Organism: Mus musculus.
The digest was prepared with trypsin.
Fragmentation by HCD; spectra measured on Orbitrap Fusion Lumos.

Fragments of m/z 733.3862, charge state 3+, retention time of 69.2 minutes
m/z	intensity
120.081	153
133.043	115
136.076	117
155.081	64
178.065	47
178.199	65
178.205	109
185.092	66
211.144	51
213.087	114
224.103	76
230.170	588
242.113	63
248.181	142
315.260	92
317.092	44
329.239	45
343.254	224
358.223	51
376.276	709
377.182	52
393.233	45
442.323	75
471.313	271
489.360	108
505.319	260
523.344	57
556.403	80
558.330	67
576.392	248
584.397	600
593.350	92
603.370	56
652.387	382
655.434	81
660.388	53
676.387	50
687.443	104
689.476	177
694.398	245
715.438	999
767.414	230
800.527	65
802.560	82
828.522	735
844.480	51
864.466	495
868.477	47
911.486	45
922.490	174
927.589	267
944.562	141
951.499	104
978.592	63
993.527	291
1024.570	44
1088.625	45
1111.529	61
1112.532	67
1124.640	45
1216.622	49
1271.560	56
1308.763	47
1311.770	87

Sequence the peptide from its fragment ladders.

Precursor m/z 733.3862, charge 3+, neutral mass 2197.137 Da.

y ladder (C-terminus first), start = water + proton (19.018):
y1 376.276: +357.258 = K(+229.16)
y2 505.319: +129.043 = E
y3 652.387: +147.068 = F
y4 767.414: +115.027 = D
y5 864.466: +97.052 = P
y6 951.499: +87.033 = S
y7 1111.529: +160.030 = C(+57.02)
y8 1271.560: +160.031 = C(+57.02)
Difference between MH+ and the last y ion: 926.58 = a gap, left open

b fragments, read from the N-terminus, starting with one proton (1.007):
b1 343.254: +342.247 = L/I with the terminal +229.16
b2 471.313: +128.059 = Q
b3 584.397: +113.084 = L/I
b4 715.438: +131.041 = M
b5 828.522: +113.084 = L/I
b6 927.589: +99.067 = V

Match = (+229.16)-IQLMIVC(+57.02)C(+57.02)SPDFEK(+229.16), mass (calc.) = 2197.135 Da. The masses do not tell L from I, so that choice is not read from the ladders.

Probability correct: 99%
Assignments: [(120.081, "imm. F"), (133.043, "imm. C(cam)"), (185.092, "internal-SP"), (213.087, "internal-PD"), (230.170, "tag ion"), (315.260, "a1"), (343.254, "b1"), (376.276, "y1"), (471.313, "b2"), (505.319, "y2"), (556.403, "a3"), (584.397, "b3"), (652.387, "y3"), (687.443, "a4"), (715.438, "b4"), (767.414, "y4"), (800.527, "a5"), (828.522, "b5"), (864.466, "y5"), (927.589, "b6"), (951.499, "y6"), (1111.529, "y7"), (1112.532, "y7 13C"), (1271.560, "y8")]